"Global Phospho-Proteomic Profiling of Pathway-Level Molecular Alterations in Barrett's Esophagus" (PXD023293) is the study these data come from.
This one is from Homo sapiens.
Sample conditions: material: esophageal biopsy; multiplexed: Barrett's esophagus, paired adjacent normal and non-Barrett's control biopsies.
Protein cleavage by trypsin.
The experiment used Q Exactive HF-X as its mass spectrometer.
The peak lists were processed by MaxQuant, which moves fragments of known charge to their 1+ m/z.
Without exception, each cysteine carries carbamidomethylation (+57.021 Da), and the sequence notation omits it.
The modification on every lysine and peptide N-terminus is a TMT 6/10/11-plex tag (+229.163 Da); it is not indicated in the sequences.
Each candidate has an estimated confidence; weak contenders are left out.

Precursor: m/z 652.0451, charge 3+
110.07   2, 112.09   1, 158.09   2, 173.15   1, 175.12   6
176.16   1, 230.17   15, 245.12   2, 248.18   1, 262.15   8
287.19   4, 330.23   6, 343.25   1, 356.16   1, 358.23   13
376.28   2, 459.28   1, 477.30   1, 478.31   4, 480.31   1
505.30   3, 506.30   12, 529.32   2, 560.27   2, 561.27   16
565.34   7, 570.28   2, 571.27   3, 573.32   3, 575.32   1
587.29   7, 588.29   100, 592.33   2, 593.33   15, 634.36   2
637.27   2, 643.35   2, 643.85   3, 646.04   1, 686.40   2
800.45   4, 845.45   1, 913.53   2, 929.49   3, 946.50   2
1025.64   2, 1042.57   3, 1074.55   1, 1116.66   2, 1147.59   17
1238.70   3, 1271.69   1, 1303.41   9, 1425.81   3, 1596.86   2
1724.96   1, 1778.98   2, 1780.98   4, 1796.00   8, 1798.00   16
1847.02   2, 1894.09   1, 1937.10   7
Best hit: IADREDEYKK
Est. probability: 0.90
PTMs: only the fixed ones
Molecular formula: C78[13C]12H147N18[15N]3O26
Calculated monoisotopic mass: 1953.1140 Da
Share of listed intensity explained: 9%
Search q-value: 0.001
Protein: Splicing factor 3B subunit 1 (SF3B1, O75533)
Taxon: Homo sapiens
Measured neutral mass: 1953.113 Da
Order not shown by the fragments: A2-D3, R4-D6, E7-K9
Fragment annotation:
112.09	R-NH3 immonium
230.17	tag ion
343.25	b1
376.28	y1
529.32	b3
646.04	p-H2O³⁺
929.49	b6
1025.64	y4
1425.81	y7